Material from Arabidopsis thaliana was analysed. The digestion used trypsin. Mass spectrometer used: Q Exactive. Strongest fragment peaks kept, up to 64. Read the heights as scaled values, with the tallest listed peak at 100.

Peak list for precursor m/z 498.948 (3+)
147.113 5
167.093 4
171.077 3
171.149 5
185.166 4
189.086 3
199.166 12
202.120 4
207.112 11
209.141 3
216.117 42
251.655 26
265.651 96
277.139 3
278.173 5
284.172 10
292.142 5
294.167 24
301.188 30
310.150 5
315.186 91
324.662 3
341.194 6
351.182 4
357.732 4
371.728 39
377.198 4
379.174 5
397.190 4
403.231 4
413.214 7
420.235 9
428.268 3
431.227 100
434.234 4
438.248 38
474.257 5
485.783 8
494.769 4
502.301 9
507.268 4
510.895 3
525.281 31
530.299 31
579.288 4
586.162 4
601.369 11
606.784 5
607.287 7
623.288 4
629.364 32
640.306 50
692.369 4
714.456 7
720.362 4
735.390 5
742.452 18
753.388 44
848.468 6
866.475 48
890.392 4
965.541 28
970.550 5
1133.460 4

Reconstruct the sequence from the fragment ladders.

The precursor's neutral mass is 1493.822 Da, given m/z 498.948 and charge 3+.

From a start of water plus a proton (19.018), the y ions read from the C-terminal end:
y1 147.113: +128.095 = K
y2 284.172: +137.059 = H
y3 341.194: +57.022 = G
y4 438.248: +97.054 = P
y5 525.281: +87.033 = S
y6 640.306: +115.025 = D
y7 753.388: +113.082 = L/I
y8 866.475: +113.087 = L/I
y9 965.541: +99.066 = V
Remaining mass between the last y ion and MH+: 529.29 = an unassigned stretch

Here is the b series, read from the N-terminus and starting from a proton (1.007):
b2 294.167: +293.160 = a gap consistent with H + R
b3 431.227: +137.060 = H
b4 530.299: +99.072 = V
b5 629.364: +99.065 = V
b6 742.452: +113.088 = L/I
b8 970.550: +228.098 = a gap consistent with D + L/I, or E + V, or M + P, or N + N

These singly charged ions give only part of the sequence: (293.160 Da)HVVLLDSPGHK. Mass does not tell L from I, so L stands for either.

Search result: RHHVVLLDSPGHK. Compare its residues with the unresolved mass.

RH accounts for the 293.160 gap (calc. 293.160).
Peptide mass: 1493.822 Da (calculated).

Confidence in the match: 99%
Labelled peaks: 147.113 y1, 284.172 y2, 341.194 y3, 438.248 y4, 525.281 y5, 640.306 y6, 753.388 y7, 377.198 y7 2+, 866.475 y8, 965.541 y9, 294.167 b2, 431.227 b3, 216.117 b3 2+, 530.299 b4, 265.651 b4 2+, 629.364 b5, 315.186 b5 2+, 742.452 b6, 371.728 b6 2+, 428.268 b7 2+, 970.550 b8, 485.783 b8 2+, 420.235 y4-H2O, 507.268 y5-H2O, 848.468 y8-H2O, 277.139 b2-NH3, 413.214 b3-H2O, 207.112 b3-H2O 2+, 403.231 a3, 502.301 a4, 601.369 a5, 714.456 a6, 292.142 internal-PGH, 379.174 internal-SPGH